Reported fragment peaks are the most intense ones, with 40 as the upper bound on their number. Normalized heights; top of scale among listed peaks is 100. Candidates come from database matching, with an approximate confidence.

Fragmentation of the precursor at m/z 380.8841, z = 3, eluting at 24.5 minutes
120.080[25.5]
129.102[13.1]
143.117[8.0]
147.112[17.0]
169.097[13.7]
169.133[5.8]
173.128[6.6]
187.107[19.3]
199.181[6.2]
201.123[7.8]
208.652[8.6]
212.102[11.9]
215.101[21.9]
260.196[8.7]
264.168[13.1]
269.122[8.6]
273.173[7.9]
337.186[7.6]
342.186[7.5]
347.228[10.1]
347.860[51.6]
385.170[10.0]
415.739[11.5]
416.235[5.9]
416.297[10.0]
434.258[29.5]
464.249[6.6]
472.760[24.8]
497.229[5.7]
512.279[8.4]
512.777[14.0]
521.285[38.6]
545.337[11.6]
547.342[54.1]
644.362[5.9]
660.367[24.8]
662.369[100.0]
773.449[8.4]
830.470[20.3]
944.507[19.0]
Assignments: y9³⁺ = 347.860; y9²⁺ = 521.285; y5 = 660.367; y8²⁺ = 472.760; y7 = 830.470; y8 = 944.507; y1 = 147.112; y9-NH3²⁺ = 512.777; y1-H2O = 129.102; y4-H2O²⁺ = 264.168; y4 = 545.337; y7²⁺ = 415.739; y3 = 416.297; y3²⁺ = 208.652; internal-PNG = 269.122; y9-H2O²⁺ = 512.279; y6 = 773.449; y4²⁺ = 273.173; b5-NH3 = 464.249; a2 = 169.133
Proposed peptide: VPNGLDELRK
Match probability: 0.99
Also possible: none in contention
Mods: none | Monoisotopic mass: 1139.6299 Da | Intensity explained: 47% | Bond coverage: 8 of 9 | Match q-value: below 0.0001 | Observed mass: 1139.630 Da | Order taken from the database: L8-R9

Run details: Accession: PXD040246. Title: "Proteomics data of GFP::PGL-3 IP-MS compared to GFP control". The sample under study is from Caenorhabditis elegans. Conditions of this sample: material: embryos; treatment: heat stress (26 °C); extract: GFP-Trap immunoprecipitation. Enzyme used for proteolysis: trypsin. Instrument = Orbitrap Exploris 480; fragmentation = HCD.